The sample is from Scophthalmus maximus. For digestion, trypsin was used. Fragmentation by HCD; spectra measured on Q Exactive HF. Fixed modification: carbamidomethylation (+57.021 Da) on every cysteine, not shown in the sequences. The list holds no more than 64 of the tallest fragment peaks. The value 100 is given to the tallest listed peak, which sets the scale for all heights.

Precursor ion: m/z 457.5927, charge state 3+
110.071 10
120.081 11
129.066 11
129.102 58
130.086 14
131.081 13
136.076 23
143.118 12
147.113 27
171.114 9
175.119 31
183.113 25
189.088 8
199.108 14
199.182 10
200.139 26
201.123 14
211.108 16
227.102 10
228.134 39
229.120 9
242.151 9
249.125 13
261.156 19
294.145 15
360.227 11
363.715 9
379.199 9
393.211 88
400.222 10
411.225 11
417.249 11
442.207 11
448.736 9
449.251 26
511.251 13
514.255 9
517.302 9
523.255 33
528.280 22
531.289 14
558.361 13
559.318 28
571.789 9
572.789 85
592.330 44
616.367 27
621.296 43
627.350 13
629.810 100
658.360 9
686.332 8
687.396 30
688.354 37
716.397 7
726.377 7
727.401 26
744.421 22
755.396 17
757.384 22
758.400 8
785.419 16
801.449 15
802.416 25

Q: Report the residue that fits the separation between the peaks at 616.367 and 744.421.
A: The gap equals 128.054 and corresponds to glutamine (Q), which has a residue mass of 128.059.

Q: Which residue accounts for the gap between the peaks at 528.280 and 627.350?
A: The gap amounts to 99.070; the matching residue is valine (V) at residue mass 99.068.

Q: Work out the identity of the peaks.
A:
m/z 147.113: y1
m/z 616.367: y5
m/z 744.421: y6
m/z 200.139: b2
m/z 400.222: b4
m/z 528.280: b5
m/z 627.350: b6
m/z 755.396: b7
m/z 129.102: y1-H2O
m/z 130.086: y1-NH3
m/z 727.401: y6-NH3
m/z 363.715: y6-H2O 2+
m/z 183.113: b2-NH3
m/z 511.251: b5-NH3

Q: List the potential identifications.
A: KAEAQVQELQVK (confidence 0.99)

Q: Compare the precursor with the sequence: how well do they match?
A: Calc. m/z 457.5928, error -0.2 ppm.

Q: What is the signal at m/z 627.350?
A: Ion: b6. m/z: 627.350. Corresponds to the first 6 residues (KAEAQV), charge 1+.

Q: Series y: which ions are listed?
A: y1, y5 and y6.